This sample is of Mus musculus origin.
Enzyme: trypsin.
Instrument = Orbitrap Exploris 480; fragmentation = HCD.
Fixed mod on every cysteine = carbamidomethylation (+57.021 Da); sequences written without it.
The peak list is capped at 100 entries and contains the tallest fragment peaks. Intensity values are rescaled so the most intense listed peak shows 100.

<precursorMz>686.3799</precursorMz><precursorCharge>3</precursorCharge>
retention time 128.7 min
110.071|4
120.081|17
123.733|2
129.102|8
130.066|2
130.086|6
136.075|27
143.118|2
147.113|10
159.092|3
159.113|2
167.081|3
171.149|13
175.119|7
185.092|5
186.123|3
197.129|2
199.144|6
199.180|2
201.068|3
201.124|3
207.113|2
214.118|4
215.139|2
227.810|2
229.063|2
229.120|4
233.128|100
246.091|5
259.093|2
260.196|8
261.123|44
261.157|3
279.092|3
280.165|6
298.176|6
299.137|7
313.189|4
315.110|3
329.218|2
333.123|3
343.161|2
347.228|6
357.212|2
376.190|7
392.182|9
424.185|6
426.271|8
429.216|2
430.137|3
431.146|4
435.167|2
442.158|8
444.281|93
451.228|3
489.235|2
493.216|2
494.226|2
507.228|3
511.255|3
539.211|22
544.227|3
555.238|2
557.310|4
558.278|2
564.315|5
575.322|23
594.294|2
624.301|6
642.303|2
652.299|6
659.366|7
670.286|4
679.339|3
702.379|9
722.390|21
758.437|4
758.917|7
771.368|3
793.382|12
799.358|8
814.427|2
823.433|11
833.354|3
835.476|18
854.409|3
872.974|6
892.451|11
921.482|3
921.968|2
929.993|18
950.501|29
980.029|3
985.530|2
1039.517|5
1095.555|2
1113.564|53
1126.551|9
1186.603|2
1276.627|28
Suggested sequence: VVNVELPVEANLVWQLGR and a sodium ion in place of a proton (+21.982 Da), position not fixed by the fragments - 0.30
Precursor neutral mass: 2056.118 Da
Ions assigned:
mz,ion
159.092,Imm-W
171.149,a2
175.119,y1
199.144,b2
313.189,b3
659.366,y5
702.379,y12 2+
758.437,y6
758.917,y13 2+
814.427,y14-H2O 2+
823.433,y14 2+
872.974,y15 2+
921.482,y16-NH3 2+
929.993,y16 2+
1186.603,b11